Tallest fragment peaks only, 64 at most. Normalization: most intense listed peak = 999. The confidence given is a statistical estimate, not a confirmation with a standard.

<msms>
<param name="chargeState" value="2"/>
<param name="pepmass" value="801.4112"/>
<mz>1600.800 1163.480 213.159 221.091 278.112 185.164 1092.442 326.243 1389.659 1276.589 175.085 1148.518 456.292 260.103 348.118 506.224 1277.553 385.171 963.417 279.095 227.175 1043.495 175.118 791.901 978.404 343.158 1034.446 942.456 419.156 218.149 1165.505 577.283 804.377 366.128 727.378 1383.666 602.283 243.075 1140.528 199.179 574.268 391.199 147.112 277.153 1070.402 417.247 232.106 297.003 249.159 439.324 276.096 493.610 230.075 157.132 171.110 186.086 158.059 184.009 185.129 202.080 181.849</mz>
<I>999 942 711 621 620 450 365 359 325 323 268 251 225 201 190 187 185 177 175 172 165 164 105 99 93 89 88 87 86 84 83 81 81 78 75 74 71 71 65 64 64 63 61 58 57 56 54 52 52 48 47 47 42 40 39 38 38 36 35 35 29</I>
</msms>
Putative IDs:
* LVILANNC[+305.0682]PALR - 0.85
PTMs: glutathionylation on C8; Elemental formula: C67H116N20O21S2; Explained intensity: 37%; Bonds covered: 7 of 11; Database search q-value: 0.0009; Order taken from the database: L1-V2, N7-C8, P9-L11
What each peak is: y8 1163.480; b2 213.159; a2 185.164; y7 1092.442; b3 326.243; y10 1389.659; y9 1276.589; y4 456.292; y1 175.118; y6 978.404; b4 439.324

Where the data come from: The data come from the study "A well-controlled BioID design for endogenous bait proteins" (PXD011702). The sample material stems from Homo sapiens. Digestion was done with trypsin. Instrument of acquisition: Q Exactive. These are deconvoluted peaks, so an ion of higher charge, the precursor included, can appear at its 1+ m/z.